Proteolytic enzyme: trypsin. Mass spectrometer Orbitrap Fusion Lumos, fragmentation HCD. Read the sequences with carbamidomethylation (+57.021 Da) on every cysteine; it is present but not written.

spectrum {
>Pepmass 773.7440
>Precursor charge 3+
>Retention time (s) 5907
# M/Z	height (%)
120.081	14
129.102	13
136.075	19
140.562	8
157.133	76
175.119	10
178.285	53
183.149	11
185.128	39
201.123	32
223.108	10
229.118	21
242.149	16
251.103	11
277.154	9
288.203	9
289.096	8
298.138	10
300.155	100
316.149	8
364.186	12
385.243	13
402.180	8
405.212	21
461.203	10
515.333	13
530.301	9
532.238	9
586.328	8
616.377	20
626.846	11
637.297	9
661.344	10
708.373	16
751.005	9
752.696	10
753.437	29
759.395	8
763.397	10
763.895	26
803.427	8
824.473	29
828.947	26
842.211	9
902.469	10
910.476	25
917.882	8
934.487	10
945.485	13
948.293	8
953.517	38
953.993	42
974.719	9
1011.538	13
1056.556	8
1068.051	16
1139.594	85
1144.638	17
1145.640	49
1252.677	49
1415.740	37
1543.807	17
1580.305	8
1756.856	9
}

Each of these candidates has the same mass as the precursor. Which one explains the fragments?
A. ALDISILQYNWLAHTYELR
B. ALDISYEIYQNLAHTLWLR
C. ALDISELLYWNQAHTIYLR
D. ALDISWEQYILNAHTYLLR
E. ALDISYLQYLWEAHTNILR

E fits best. Matched b and y ion counts: 7 for A, 8 for B, 7 for C, 7 for D and 19 for E.

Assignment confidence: secure
Annotated peaks:
b3	300.16
y9	1139.59
a2	157.13
y10	1252.68
y15++	953.99
b2	185.13
y8	953.52
y11	1415.74
int IS	201.12
y7	824.47
y6	753.44
y13++	828.95
y12-NH3++	763.90
y14++	910.48
int LD	229.12
int YLQ	405.21
y5	616.38
immonium Y	136.08
y12	1543.81
int LQ	242.15
y17++	1068.05
y11++	708.37
y15-NH3++	945.49
y4	515.33
int ISY	364.19
int SY	251.10
y10++	626.85
y12-H2O++	763.40
y1	175.12
int SY-CO	223.11
int DIS-H2O	298.14
int YL	277.15
y2	288.20
int DIS	316.15